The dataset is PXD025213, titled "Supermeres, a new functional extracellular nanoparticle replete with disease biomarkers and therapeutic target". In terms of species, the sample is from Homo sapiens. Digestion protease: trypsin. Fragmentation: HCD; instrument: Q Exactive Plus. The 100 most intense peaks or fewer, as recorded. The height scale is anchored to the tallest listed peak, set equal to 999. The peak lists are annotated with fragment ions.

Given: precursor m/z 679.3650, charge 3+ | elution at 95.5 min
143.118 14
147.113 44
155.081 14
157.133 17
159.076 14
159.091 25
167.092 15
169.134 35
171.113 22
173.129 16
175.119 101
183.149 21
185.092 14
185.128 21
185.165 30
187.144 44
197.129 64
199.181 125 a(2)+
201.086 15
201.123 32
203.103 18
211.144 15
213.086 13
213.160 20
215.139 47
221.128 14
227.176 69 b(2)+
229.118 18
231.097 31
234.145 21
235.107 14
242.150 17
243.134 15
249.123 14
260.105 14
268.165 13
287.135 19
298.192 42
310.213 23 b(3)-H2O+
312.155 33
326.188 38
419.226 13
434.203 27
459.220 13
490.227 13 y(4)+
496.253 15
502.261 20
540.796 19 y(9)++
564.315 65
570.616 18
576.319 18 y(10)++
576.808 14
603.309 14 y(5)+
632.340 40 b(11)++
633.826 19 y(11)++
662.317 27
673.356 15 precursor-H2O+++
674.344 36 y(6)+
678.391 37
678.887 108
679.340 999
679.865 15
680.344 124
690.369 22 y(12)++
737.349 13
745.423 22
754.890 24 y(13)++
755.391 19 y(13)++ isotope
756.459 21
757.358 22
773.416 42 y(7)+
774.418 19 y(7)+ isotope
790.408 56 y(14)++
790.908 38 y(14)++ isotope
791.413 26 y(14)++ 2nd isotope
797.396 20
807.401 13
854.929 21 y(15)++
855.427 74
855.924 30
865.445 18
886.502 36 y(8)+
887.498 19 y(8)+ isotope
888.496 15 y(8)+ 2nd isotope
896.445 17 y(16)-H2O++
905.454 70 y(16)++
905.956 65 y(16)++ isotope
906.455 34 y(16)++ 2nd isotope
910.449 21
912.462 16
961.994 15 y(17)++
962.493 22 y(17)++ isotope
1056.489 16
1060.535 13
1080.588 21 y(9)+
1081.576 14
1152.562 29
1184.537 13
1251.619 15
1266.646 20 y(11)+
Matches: {"ILTEAEIDAH[Carbamidomethyl]LVALAERD": 0.90}
Elemental formula: C88H146N24O31
Theoretical neutral mass: 2035.0586 Da
Bond coverage: 14 of 17
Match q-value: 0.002
Protein match: Proteasome subunit alpha type-6 (PSMA6, P60900)
Protein positions: 229-246
Protein's organism: Homo sapiens
Neutral mass: 2035.073 Da
Order not shown by the fragments: A15-D18